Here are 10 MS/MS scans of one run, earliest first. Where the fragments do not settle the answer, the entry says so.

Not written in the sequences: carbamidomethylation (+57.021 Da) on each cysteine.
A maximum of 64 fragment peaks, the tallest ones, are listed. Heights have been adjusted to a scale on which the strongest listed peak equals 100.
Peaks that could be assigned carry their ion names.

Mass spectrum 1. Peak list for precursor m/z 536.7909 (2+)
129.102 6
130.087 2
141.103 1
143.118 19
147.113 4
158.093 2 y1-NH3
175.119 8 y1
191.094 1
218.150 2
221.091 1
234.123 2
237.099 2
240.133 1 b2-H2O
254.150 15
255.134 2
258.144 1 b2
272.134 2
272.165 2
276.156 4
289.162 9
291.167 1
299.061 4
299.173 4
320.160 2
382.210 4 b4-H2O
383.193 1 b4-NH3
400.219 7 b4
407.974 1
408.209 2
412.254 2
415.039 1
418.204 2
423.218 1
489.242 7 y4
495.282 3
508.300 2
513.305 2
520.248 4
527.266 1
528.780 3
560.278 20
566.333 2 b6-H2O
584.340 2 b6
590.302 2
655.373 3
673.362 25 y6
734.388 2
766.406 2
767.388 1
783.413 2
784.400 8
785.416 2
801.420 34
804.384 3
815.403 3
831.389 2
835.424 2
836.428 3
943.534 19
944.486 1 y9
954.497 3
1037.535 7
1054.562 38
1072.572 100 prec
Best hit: KEAAALEQGR (moderate, 70%); KEAALAEQGR (very low, 20%)

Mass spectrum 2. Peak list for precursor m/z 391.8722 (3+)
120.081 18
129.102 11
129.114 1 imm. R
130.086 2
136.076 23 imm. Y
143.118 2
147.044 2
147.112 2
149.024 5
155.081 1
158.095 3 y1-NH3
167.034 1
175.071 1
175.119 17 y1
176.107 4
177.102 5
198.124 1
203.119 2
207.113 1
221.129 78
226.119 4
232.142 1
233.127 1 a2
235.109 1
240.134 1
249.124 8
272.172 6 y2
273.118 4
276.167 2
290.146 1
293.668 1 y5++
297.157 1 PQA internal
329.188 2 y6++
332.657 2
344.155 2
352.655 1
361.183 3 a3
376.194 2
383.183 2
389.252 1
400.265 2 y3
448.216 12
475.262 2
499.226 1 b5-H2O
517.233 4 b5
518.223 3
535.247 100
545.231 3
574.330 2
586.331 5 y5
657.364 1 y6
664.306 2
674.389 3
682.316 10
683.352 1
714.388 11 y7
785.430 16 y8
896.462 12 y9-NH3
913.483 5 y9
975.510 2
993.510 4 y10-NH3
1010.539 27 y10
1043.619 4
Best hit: YPQAGAGEKPR (very high, 99%)
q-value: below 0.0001

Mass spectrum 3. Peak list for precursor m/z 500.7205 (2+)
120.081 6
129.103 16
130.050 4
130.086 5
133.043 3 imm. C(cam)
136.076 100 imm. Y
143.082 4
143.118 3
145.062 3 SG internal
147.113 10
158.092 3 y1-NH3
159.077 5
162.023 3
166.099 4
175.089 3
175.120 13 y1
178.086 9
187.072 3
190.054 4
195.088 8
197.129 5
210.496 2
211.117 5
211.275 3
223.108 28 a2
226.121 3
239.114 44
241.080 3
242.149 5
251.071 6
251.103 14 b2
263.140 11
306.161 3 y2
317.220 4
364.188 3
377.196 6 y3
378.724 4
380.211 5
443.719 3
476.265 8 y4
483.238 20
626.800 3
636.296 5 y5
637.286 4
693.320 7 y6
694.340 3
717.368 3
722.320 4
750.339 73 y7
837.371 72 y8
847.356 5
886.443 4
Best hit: YSGGCVAMR (very high, 99%)
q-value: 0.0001

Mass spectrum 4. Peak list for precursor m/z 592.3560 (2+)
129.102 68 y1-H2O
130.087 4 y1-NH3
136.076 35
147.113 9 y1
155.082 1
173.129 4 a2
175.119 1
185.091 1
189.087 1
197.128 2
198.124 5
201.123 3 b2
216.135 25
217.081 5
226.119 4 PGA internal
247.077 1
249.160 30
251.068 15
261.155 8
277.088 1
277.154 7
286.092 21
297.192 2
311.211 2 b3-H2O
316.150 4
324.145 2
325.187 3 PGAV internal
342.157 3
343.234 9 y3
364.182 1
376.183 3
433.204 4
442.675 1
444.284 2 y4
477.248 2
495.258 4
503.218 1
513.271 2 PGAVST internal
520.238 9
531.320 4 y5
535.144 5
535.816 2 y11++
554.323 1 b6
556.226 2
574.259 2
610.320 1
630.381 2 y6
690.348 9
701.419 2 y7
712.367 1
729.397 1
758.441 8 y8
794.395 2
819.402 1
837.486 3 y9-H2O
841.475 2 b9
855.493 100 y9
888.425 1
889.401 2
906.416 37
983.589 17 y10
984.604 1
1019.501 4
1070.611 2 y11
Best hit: ISKPGAVSTPVK (very high, 99%)
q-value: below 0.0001
Apparently also in the isolation window: YLSEVASGDNK, charge 2, m/z 591.79; its peaks: y2 261.155, b2 277.154, y3 376.183, y4 433.204, y5 520.238, y9 906.416, y10 1019.501

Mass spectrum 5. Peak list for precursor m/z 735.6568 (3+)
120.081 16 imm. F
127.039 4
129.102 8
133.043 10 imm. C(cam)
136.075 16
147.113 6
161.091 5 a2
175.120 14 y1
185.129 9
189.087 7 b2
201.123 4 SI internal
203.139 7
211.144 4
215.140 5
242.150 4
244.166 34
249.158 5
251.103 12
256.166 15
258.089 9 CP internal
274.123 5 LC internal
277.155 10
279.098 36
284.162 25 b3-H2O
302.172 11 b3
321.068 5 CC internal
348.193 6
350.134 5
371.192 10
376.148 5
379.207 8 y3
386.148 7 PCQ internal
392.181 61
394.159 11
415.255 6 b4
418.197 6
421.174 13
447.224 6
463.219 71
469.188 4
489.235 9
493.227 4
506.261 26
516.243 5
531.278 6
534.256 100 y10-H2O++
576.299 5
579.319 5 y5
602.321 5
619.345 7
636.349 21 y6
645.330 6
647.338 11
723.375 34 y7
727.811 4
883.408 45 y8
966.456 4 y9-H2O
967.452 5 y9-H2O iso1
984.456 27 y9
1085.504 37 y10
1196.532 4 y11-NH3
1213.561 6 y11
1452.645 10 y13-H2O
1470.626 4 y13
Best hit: TSILCCPCQTTCSGSLGFR (very high, 99%)
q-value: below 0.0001

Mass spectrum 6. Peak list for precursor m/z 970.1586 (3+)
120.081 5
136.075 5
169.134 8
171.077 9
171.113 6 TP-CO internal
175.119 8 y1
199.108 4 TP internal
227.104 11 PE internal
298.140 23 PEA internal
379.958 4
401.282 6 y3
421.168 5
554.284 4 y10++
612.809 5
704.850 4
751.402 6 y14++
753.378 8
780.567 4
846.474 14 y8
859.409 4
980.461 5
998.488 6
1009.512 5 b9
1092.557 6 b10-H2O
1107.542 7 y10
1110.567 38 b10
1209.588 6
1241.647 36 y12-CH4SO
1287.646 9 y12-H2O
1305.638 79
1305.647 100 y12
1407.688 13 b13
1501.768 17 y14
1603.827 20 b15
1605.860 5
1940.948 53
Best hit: IPSKDPLEETPEAPVPTNM(ox)STAADLLR (high, 90%)
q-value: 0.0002

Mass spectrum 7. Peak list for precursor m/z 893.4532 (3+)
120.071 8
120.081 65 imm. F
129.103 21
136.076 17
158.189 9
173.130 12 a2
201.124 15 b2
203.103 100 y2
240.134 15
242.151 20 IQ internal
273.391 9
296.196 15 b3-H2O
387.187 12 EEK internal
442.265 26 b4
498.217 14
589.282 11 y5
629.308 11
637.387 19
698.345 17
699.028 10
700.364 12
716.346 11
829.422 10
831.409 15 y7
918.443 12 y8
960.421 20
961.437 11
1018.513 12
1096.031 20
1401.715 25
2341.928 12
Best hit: LSIQPLTQEEFDFVLSLEEKEPS (high, 90%)
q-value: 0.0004

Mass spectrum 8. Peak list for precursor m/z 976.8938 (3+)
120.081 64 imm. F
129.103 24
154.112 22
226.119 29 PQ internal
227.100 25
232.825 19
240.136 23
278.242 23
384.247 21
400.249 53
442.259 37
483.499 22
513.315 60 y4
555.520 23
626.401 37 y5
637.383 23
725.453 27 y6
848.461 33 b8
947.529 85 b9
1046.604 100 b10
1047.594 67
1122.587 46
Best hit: HIQGIVEAVVPQAGSSGLSFLLVIPLQR (low, 60%); another sequence or form (low, 40%)

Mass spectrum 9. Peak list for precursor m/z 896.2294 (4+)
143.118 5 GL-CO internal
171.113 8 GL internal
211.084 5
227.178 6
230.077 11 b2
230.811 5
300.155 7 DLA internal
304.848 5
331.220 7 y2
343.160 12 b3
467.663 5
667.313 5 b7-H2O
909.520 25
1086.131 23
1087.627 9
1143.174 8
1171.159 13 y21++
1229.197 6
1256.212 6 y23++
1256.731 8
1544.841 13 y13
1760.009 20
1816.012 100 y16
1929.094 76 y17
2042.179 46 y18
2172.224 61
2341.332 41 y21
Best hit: NDLADGVNSGQGLGIEIIGTLQLVLCVLATTDRR (high, 90%)
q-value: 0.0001

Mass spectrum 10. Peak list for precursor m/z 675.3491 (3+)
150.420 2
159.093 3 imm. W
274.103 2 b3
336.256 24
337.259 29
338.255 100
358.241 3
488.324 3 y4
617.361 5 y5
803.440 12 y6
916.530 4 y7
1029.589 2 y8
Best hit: SADMWSFAVLLWELVTR (high, 90%)
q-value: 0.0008

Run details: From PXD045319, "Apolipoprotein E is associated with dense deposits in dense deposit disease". Sample origin: Homo sapiens. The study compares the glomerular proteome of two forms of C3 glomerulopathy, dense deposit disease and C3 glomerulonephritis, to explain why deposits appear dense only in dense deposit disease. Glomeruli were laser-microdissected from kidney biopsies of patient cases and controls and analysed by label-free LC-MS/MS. Sample details: material: laser-microdissected glomeruli (FFPE kidney biopsy). Enzyme used for proteolysis: trypsin.